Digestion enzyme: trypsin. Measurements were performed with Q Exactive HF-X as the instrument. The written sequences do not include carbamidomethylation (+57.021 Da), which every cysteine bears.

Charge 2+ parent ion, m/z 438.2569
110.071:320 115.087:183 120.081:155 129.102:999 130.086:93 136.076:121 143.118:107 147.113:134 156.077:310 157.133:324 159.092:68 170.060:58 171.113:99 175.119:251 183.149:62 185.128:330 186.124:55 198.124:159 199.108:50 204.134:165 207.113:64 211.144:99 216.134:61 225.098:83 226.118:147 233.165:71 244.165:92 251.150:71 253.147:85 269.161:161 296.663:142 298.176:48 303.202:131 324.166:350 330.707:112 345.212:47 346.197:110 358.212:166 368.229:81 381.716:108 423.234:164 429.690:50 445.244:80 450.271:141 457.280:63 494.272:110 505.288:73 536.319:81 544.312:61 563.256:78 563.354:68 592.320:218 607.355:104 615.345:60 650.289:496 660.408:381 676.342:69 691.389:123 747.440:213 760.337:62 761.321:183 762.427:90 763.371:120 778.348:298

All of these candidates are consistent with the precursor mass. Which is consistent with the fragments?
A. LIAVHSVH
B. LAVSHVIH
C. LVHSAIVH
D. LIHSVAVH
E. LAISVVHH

B, peptide LAVSHVIH.

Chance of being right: 0.99
Annotation:
- 110.071: immonium H
- 156.077: y1
- 157.133: a2
- 185.128: b2
- 251.150: y2-18
- 253.147: y4^2+
- 269.161: y2
- 296.663: y5^2+
- 324.166: internal VSH
- 346.197: y6^2+
- 368.229: y3
- 381.716: y7^2+
- 423.234: internal VSHV
- 505.288: y4
- 592.320: y5
- 607.355: b6
- 691.389: y6
- 762.427: y7